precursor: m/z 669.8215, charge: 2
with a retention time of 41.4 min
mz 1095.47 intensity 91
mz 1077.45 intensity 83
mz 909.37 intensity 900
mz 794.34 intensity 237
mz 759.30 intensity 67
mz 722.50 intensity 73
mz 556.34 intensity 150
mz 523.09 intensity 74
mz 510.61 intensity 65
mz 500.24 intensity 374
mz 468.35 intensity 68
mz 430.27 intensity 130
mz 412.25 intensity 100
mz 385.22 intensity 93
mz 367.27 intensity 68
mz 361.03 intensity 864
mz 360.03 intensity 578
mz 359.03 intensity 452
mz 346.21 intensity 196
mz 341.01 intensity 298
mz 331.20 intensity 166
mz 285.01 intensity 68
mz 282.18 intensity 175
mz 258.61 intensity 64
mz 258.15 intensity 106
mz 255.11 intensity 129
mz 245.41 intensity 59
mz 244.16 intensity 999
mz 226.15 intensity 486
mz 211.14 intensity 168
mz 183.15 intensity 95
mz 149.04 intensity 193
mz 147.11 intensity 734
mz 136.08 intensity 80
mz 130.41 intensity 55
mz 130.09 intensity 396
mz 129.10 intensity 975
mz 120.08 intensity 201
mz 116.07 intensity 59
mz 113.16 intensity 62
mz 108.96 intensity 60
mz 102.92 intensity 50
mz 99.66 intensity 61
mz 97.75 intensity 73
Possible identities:
1. DRLDYMDVSPK [confident]
Modified residues: none | Chemical formula: C57H91N15O20S | Theoretical neutral mass: 1337.6286 Da | Precursor error: -0.1 ppm | Matched intensity: 57% | Backbone bonds with an ion: 7 of 10 | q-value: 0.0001 | Taxon: Priestia megaterium | Measured neutral mass: 1337.628 Da
Peak assignments: y2 244.16 | y1-H2O 129.10 | b7 909.37 | y1 147.11 | y2-H2O 226.15 | y1-NH3 130.09 | b4 500.24 | b6 794.34 | y3 331.20 | y4 430.27 | b2-NH3 255.11 | y4-H2O 412.25 | b3 385.22 | b9 1095.47 | b9-H2O 1077.45 | imm(Y) 136.08

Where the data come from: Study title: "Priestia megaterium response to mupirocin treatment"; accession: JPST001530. Species sampled: Priestia megaterium NBRC 15308 = ATCC 14581. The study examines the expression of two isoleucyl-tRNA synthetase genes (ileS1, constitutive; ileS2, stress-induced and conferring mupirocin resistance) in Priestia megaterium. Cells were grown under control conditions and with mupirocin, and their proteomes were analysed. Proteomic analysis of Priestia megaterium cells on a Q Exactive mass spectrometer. Recorded for this sample: strain: NBRC 15308 (ATCC 14581). Peptides were generated by digestion with trypsin. MS/MS acquired on Q Exactive.